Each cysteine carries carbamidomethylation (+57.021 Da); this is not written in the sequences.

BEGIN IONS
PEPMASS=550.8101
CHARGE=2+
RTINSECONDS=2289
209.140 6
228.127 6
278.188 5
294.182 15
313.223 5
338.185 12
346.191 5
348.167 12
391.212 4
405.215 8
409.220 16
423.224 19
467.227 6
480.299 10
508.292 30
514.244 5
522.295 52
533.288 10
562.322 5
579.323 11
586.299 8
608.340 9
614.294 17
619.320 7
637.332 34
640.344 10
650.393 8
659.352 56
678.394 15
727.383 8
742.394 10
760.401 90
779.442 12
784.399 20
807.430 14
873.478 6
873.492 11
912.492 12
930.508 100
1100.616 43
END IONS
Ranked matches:
#1 GLGLTHVEFK, 99%
PTMs: none | Elemental formula: C51H81N13O14 | Theoretical neutral mass: 1099.6026 Da | Bond coverage: 7 of 9 | Order taken from the database: G1-L2, F9-K10
Fragment ions: y2+ = 294.182 | internal THV = 338.185 | y3-H2O+ = 405.215 | internal GLTH = 409.220 | y3+ = 423.224 | internal THVE = 467.227 | y4+ = 522.295 | b6+ = 579.323 | y5+ = 659.352 | b7+ = 678.394 | y6-H2O+ = 742.394 | y6+ = 760.401 | a8+ = 779.442 | b8+ = 807.430 | y7+ = 873.478 | y8-H2O+ = 912.492 | y8+ = 930.508 | precursor+ = 1100.616

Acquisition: The sample was prepared from Adineta vaga. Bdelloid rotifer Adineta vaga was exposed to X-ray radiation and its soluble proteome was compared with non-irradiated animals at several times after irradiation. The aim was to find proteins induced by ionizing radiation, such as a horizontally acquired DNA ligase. The sample: material: whole animal soluble protein extract. Proteins were proteolysed with trypsin. Note that the instrument was timsTOF Pro.